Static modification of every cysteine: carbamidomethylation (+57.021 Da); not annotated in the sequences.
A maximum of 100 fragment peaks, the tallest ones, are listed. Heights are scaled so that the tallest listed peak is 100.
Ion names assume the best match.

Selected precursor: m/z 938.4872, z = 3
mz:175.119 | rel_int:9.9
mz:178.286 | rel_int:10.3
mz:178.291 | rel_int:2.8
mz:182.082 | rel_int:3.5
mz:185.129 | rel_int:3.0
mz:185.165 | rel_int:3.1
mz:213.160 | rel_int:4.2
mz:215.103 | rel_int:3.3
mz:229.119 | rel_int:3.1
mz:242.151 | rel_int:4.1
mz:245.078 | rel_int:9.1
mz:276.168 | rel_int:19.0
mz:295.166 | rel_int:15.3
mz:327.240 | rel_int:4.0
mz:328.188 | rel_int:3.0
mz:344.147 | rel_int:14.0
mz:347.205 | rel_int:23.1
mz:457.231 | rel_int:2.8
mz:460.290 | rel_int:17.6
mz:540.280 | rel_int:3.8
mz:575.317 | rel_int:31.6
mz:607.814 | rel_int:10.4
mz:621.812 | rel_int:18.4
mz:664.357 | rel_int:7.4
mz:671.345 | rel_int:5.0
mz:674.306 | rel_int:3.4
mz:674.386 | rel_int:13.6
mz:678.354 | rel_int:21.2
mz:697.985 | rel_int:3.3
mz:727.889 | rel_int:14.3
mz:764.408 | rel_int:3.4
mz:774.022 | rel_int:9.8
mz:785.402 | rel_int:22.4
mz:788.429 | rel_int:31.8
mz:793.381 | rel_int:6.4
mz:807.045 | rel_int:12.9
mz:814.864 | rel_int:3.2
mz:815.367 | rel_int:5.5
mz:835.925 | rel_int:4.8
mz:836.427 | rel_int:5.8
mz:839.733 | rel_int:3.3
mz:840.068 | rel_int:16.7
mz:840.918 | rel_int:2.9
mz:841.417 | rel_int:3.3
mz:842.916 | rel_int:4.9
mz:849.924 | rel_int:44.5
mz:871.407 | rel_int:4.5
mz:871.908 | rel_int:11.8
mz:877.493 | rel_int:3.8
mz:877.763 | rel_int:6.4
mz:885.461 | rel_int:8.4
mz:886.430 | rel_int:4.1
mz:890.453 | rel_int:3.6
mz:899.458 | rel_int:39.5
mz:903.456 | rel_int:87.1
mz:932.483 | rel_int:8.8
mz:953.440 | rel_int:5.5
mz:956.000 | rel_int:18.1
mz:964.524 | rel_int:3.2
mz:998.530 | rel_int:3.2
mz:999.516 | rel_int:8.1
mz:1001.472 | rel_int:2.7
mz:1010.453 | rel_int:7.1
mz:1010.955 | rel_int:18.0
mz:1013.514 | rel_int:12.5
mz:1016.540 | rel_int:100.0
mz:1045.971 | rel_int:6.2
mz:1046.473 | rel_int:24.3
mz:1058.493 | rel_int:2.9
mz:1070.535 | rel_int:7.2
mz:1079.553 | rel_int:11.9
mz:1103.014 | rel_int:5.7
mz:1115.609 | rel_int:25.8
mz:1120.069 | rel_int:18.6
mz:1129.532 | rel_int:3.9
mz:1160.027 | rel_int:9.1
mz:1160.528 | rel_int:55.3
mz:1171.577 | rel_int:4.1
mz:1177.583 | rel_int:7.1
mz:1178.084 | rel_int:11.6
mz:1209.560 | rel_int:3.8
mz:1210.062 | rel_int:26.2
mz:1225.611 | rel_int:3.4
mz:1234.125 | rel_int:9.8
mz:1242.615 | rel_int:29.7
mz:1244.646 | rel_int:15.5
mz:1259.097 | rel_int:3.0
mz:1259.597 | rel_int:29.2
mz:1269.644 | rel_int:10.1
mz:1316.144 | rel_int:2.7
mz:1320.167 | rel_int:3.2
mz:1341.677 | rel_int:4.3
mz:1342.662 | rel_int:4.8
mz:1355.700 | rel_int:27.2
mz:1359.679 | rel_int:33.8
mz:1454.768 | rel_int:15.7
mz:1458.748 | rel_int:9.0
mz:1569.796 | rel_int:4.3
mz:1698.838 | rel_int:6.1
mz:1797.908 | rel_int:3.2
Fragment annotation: 175.119 y1; 185.129 b2; 185.165 LV-CO internal; 213.160 LV internal; 215.103 VD internal; 229.119 EV internal; 242.151 b3; 245.078 DE internal; 276.168 y2; 328.188 LVD internal; 344.147 VDE internal; 347.205 y3; 457.231 LVDE internal; 460.290 y4; 540.280 b11(2+); 575.317 y5; 621.812 b12(2+); 674.386 y6; 678.354 b13(2+); 727.889 b14(2+); 764.408 b8; 785.402 b15(2+); 788.429 y7; 840.918 b16-H2O(2+); 841.417 b16-NH3(2+); 849.924 b16(2+); 877.493 b9; 886.430 y8-NH3; 890.453 b17-H2O(2+); 899.458 b17(2+); 903.456 y8; 932.483 precursor-H2O(3+); 956.000 b18(2+); 964.524 b10; 998.530 y9-H2O; 999.516 y9-NH3; 1013.514 b19(2+); 1016.540 y9; 1070.535 b20(2+); 1079.553 b11; 1115.609 y10; 1120.069 b21(2+); 1177.583 b22(2+); 1178.084 b22(2+) iso1; 1225.611 b23-NH3(2+); 1234.125 b23(2+); 1242.615 b12; 1244.646 y11; 1269.644 b24(2+); 1320.167 b25(2+); 1341.677 y12-H2O; 1342.662 y12-NH3; 1355.700 b13; 1359.679 y12; 1454.768 b14; 1458.748 y13; 1569.796 b15; 1698.838 b16; 1797.908 b17
Possible peptides:
1. LAGINASHLSDYLVDEVLDNVDLATR, probability 0.99
Mods: none
Formula: C122H197N33O43
Matched intensity: 70%
Bonds covered: 20 of 25
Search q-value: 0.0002
Protein: HTH-type transcriptional regulator MalT (malT, Q8X701)
Organism: Escherichia coli
Measured neutral mass: 2812.440 Da
Order taken from the database: L1-A2, I4-H8

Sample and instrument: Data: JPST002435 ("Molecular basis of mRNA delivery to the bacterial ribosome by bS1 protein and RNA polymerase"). Origin (species): Escherichia coli. Proteolytic enzyme: trypsin. Tandem mass spectra were obtained on Orbitrap Fusion Lumos by means of HCD fragmentation.